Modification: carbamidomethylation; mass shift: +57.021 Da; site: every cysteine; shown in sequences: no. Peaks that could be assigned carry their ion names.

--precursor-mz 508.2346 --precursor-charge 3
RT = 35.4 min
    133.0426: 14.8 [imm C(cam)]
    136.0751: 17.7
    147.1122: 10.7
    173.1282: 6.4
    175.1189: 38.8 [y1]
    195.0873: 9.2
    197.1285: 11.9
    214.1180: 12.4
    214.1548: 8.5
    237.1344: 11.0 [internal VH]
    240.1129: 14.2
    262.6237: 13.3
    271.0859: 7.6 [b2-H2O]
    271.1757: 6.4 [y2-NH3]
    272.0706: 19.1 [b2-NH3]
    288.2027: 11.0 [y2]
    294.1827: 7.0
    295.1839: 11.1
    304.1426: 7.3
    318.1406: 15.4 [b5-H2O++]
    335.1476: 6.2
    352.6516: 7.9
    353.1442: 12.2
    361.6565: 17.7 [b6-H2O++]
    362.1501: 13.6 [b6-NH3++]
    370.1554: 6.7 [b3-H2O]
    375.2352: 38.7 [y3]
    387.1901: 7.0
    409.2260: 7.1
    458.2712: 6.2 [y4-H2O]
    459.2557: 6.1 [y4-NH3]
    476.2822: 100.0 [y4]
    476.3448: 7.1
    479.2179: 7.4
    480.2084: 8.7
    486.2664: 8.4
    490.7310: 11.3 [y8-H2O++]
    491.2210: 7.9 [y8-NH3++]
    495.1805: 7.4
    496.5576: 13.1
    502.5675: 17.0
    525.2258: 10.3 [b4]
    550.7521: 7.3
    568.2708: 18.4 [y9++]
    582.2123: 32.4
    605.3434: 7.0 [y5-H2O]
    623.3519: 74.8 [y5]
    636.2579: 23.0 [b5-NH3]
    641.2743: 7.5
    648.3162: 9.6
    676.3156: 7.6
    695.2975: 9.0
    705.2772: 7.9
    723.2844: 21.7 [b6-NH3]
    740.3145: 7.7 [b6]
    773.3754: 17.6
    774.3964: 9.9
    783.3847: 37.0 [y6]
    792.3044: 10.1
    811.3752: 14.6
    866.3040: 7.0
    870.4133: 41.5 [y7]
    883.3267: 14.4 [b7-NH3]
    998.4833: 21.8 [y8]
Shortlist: {"QCVHQSCFTSLR": "99%"}
Calculated mass: 1521.6817 Da; Precursor mass error: +0.2 ppm; Bond coverage: 9 of 11; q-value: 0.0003; From protein: Microfibrillar-associated protein 5 (Mfap5, Q9QZJ6); Protein's organism: Mus musculus; Observed mass: 1521.682 Da; Order taken from the database: Q1-V3

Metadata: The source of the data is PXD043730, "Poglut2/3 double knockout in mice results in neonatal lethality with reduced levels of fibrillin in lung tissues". Species of origin: Mus musculus. The proteins were cleaved with trypsin. Instrument: Q Exactive (fragmentation by HCD).